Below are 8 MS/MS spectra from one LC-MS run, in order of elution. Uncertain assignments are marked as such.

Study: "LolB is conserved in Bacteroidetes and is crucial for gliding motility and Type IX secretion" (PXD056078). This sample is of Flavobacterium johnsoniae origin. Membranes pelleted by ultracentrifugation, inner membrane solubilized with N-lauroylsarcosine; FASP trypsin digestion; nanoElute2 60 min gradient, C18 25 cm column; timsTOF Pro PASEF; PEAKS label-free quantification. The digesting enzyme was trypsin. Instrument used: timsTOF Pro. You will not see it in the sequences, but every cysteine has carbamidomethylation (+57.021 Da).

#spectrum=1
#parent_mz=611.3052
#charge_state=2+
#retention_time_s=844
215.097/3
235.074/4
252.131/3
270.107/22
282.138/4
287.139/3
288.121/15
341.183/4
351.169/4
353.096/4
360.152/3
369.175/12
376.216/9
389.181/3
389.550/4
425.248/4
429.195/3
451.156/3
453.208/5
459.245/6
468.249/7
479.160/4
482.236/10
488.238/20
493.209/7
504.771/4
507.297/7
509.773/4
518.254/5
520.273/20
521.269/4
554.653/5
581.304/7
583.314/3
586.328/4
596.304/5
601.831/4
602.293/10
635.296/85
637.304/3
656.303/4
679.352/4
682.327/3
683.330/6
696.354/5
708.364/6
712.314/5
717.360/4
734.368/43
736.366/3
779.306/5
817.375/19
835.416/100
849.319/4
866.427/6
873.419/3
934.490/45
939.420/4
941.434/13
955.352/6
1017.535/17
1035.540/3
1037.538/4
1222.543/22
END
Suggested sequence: DATVTVN[Deamidated]GSTQK, 0.99
Ions assigned: 835.42 (y8) | 635.30 (y6) | 934.49 (y9) | 734.37 (y7) | 270.11 (b3-H2O) | 520.27 (y5) | 488.24 (b5) | 1017.54 (y10-H2O) | 288.12 (b3) | 369.18 (b4-H2O) | 602.29 (parent-H2O^2) | 376.22 (y3) | 1035.54 (y10)

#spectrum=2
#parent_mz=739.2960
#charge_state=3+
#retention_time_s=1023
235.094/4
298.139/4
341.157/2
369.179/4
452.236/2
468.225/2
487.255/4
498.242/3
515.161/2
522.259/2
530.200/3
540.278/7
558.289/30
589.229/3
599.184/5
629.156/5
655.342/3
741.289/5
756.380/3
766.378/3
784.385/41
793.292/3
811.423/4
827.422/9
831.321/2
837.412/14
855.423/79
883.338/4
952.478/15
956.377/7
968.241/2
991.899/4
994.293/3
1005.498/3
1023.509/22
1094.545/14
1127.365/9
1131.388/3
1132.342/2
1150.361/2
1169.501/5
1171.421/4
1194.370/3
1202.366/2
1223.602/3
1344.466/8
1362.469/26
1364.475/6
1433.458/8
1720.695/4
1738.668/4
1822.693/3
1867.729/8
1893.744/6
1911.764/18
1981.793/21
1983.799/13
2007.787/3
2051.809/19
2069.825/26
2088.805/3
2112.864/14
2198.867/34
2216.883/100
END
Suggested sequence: KAEGTAPEAPAAESESTTEASE with an iron(III) ion in place of three protons (+52.911 Da); the site is not settled, 0.40
Ions assigned: 855.42 (b9) | 784.39 (b8) | 558.29 (b6) | 1023.51 (b11) | 1981.79 (b20) | 2051.81 (b21-NH3) | 952.48 (b10) | 837.41 (b9-H2O) | 1094.55 (b12) | 540.28 (b6-H2O) | 1893.74 (b19-NH3) | 369.18 (b4-NH3) | 298.14 (internal-APE) | 235.09 (y2) | 487.26 (b5) | 1005.50 (b11-H2O) | 655.34 (b7) | 766.38 (b8-H2O) | 1223.60 (b13) | 468.23 (b10-NH3^2)

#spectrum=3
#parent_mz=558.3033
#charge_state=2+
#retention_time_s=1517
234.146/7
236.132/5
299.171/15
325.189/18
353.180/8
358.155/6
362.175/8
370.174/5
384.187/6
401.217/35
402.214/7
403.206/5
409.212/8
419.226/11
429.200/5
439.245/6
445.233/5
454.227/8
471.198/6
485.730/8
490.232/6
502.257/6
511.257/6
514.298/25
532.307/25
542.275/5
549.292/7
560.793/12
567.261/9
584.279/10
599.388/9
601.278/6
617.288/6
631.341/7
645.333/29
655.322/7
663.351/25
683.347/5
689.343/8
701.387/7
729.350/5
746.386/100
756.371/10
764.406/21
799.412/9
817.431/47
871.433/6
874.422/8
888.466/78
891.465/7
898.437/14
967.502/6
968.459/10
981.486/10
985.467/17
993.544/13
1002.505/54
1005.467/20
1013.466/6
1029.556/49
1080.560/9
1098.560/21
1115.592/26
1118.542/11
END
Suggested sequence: INAAT[Dehydrated]MIGQSK, 0.50; or INAATMIGQS[Dehydrated]K, 0.30
The peaks do not settle the modification site.
Ions assigned under the best match: 746.39 (y7) | 888.47 (y9) | 1002.51 (y10) | 817.43 (y8) | 401.22 (y4-H2O) | 645.33 (y6-H2O) | 1115.59 (parent) | 663.35 (y6) | 514.30 (y5-H2O) | 532.31 (y5) | 985.47 (y10-NH3) | 299.17 (b3) | 419.23 (y4) | 584.28 (b6) | 799.41 (y8-H2O) | 567.26 (b6-NH3) | 409.21 (y8^2) | 353.18 (b4-NH3) | 549.29 (parent-H2O^2) | 234.15 (y2) | 871.43 (y9-NH3) | 729.35 (y7-NH3)

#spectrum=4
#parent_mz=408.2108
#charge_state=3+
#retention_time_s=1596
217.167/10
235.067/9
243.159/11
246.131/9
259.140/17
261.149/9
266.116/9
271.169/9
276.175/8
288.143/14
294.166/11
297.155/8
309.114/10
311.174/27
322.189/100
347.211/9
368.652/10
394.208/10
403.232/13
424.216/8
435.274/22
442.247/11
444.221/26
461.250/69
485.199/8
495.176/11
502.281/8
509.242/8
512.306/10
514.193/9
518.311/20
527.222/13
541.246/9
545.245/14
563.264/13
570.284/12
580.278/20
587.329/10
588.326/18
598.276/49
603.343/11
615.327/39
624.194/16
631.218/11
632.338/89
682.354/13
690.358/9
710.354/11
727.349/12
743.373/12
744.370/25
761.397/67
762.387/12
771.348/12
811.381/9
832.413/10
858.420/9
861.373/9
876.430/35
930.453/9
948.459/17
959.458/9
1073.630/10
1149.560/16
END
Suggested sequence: FKADENT[Dehydrated]IFR, 0.85
Ions assigned: 322.19 (y2) | 761.40 (y6) | 615.33 (y5-NH3) | 876.43 (y7) | 311.17 (internal-NT[Dehydrated]I) | 444.22 (b4-H2O) | 744.37 (y6-NH3) | 435.27 (y3) | 518.31 (y4) | 858.42 (y7-H2O) | 347.21 (b3) | 276.18 (b2)

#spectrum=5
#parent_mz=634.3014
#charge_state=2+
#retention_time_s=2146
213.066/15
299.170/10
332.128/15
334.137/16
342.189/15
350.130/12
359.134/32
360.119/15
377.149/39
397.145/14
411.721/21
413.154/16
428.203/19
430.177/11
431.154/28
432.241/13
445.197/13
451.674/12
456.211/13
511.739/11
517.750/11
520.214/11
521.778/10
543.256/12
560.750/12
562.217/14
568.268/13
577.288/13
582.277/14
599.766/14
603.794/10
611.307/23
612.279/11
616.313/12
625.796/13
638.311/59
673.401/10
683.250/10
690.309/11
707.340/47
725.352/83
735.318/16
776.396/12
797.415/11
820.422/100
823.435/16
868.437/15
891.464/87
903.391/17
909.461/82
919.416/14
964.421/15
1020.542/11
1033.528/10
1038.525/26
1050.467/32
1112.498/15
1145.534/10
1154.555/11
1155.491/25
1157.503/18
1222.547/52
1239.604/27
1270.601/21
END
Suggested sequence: NDFALS[Dehydrated]FNETK, 0.80
Ions assigned: 820.42 (y7) | 891.46 (y8) | 638.31 (y5) | 707.34 (y6) | 377.15 (b3) | 359.13 (b3-H2O) | 431.15 (b4-NH3) | 1038.53 (y9) | 360.12 (b3-NH3) | 577.29 (y10^2) | 568.27 (y10-H2O^2) | 625.80 (parent-NH3^2) | 543.26 (b5-H2O) | 612.28 (b6-H2O) | 430.18 (b4-H2O) | 690.31 (y6-NH3)

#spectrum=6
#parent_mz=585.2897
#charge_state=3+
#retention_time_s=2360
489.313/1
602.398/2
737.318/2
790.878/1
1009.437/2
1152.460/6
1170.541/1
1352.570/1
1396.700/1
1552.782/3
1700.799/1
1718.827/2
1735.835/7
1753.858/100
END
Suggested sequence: SNGVILDNWDLSVKR and a calcium ion in place of two protons (+37.947 Da), position not fixed by the fragments, 0.40
Ions assigned: 1753.86 (parent) | 1152.46 (b10) | 1552.78 (y13) | 602.40 (y5) | 737.32 (b7) | 489.31 (y4) | 1170.54 (y9) | 1352.57 (b12) | 1396.70 (y11)

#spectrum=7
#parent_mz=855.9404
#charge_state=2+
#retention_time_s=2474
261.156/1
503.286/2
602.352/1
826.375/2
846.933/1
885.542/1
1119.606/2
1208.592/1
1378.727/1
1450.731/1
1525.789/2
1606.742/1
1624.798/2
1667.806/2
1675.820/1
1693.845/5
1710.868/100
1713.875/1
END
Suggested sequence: ANFTGTPDGLIVIENK and a sodium ion in place of a proton (+21.982 Da), position not fixed by the fragments, 0.40
Ions assigned: 1710.87 (parent) | 1525.79 (y14) | 503.29 (y4) | 1119.61 (y10) | 1378.73 (y13) | 1208.59 (b12) | 846.93 (parent-H2O^2) | 1450.73 (b14) | 261.16 (y2) | 602.35 (y5) | 885.54 (y8)

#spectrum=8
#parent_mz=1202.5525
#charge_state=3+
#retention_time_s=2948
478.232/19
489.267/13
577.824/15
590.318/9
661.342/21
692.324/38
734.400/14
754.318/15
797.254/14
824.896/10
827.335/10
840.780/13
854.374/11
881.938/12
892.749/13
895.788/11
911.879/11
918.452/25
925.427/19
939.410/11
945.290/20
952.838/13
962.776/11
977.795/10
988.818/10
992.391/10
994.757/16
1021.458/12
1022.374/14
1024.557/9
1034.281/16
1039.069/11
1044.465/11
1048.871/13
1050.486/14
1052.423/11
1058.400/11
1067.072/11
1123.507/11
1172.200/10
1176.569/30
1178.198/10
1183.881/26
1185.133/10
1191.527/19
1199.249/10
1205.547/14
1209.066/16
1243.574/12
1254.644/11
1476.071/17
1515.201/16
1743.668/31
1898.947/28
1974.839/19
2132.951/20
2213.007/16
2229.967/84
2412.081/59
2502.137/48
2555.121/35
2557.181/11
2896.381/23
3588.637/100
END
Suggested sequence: TAAAYVDPNFPENN[Deamidated]SDPVNNVTVAWDAAATNEVK, 0.35; or TAAAYVDPNFPEN[Deamidated]NSDPVNNVTVAWDAAATNEVK, 0.30; or TAAAYVDPNFPENNSDPVNN[Deamidated]VTVAWDAAATNEVK, 0.05; or TAAAYVDPNFPENNSDPVN[Deamidated]NVTVAWDAAATNEVK, 0.05
The peaks do not settle the modification site.
Ions assigned under the best match: 2502.14 (b24) | 692.32 (b7) | 1898.95 (y18) | 918.45 (y9) | 2896.38 (y27-H2O) | 661.34 (y6) | 478.23 (b5) | 1515.20 (y28^2) | 2213.01 (b21-H2O) | 1050.49 (b10) | 489.27 (y4) | 590.32 (y5)